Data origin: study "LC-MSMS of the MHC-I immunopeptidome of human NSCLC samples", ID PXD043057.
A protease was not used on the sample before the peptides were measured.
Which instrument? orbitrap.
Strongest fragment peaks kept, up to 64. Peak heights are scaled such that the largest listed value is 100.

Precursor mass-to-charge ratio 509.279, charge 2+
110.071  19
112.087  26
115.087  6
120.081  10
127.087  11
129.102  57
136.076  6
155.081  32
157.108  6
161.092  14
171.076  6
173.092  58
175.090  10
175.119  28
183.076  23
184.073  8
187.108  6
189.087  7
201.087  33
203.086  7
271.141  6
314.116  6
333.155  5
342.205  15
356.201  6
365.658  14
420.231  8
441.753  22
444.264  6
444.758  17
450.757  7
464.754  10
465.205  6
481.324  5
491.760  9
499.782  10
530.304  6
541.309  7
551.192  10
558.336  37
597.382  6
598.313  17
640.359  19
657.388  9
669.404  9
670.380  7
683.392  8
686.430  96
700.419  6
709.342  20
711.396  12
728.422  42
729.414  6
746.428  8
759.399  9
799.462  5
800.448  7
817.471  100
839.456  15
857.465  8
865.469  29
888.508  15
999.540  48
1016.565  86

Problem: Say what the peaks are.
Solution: 161.09 is y2+ +AA, 558.34 is y5+ +RLQ, 686.43 is y6+ +K, 817.47 is y7+ +M, 888.51 is y8+ +A, 444.76 is y8++, 201.09 is b2+ +EA, 729.41 is b6+, 857.47 is b7+ +Q, 464.75 is b8++ +A, 271.14 is y3-H2O+, 541.31 is y5-NH3+, 669.40 is y6-NH3+, 800.45 is y7-NH3+, 183.08 is b2-H2O+, 314.12 is b3-H2O+, 598.31 is b5-H2O+, 711.40 is b6-H2O+, 356.20 is b6-H2O++, 839.46 is b7-H2O+, 420.23 is b7-H2O++, 173.09 is a2+, 175.09 is int. AM-CO, 203.09 is int. AM, 112.09 is immonium R-NH3

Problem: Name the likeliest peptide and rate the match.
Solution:
1. EAMKRLQAA | 99%

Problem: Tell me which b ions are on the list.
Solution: b2, b6, b7 and b8.

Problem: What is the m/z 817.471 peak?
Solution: m/z 817.471 is identified as y7+, representing the last 7 residues (MKRLQAA), charge 1+.